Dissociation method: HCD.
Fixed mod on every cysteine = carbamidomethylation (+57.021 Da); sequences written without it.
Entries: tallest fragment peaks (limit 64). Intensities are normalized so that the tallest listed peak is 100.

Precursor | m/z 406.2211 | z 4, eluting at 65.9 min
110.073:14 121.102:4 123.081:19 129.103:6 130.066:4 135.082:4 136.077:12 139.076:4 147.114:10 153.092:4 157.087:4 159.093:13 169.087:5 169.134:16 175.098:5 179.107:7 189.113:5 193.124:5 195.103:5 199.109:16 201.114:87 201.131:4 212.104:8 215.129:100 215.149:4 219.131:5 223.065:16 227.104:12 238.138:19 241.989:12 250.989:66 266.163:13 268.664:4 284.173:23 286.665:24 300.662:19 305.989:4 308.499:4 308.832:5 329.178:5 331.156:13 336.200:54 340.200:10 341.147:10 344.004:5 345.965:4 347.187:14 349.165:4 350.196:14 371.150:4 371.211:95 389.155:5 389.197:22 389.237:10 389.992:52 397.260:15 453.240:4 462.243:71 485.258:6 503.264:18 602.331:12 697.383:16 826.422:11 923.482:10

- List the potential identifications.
  1) PNKYPVPENWLHK | near certain

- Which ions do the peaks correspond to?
  H immonium = 110.07; y1-H2O = 129.10; Y immonium = 136.08; y1 = 147.11; W immonium = 159.09; b2 = 212.10; y2-H2O = 266.16; y2 = 284.17; b5²⁺ = 300.66; y7³⁺ = 308.50; y7³⁺+i = 308.83; b3 = 340.20; int(PEN) = 341.15; b6²⁺ = 350.20; y3 = 397.26; y7-H2O²⁺ = 453.24; y7²⁺ = 462.24; b4-H2O = 485.26; b4 = 503.26; y5 = 697.38; y6 = 826.42; y7 = 923.48

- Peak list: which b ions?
  b2, b3, b4, b5 and b6.